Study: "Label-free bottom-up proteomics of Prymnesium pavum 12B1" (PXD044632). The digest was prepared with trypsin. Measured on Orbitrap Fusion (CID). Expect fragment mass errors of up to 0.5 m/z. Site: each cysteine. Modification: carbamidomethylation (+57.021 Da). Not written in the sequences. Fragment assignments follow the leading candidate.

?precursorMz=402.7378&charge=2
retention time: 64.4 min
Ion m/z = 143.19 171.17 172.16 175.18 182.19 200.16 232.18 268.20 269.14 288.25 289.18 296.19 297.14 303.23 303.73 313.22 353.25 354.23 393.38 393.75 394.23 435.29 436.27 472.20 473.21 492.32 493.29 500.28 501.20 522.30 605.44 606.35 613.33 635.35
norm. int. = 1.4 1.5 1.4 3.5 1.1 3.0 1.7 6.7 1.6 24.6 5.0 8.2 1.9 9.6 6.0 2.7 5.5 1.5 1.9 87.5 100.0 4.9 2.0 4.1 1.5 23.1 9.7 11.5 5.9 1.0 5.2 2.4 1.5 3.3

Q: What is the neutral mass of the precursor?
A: In daltons, 803.461, from (m/z − 1.00728) × 2.

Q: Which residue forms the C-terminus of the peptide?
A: Arginine (R)

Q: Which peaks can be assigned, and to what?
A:
175.18 → y(1)
288.25 → y(2)
435.29 → y(3)
492.32 → y(4)
605.44 → y(5)
303.23 → y(5)(2+)
200.16 → b(2)
313.22 → b(3)
296.19 → b(3)-NH3
353.25 → b(4)-NH3
500.28 → b(5)-NH3
394.23 → parent-H2O(2+)
354.23 → b(4)-NH3 M+1
436.27 → y(3) M+1
493.29 → y(4) M+1
606.35 → y(5) M+1

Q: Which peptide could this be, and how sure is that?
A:
  QAIGFLR	secure, 99%

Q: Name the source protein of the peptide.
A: Chloroplast light harvesting protein (AB1Y20_011090, A0AB34IN39), residues 68 to 74.

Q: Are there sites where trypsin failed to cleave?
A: No missed cleavages.

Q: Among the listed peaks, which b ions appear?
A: b2 and b3.

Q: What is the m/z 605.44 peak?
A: At m/z 605.44 the ion is y(5), which denotes the last 5 residues (IGFLR), charge 1+.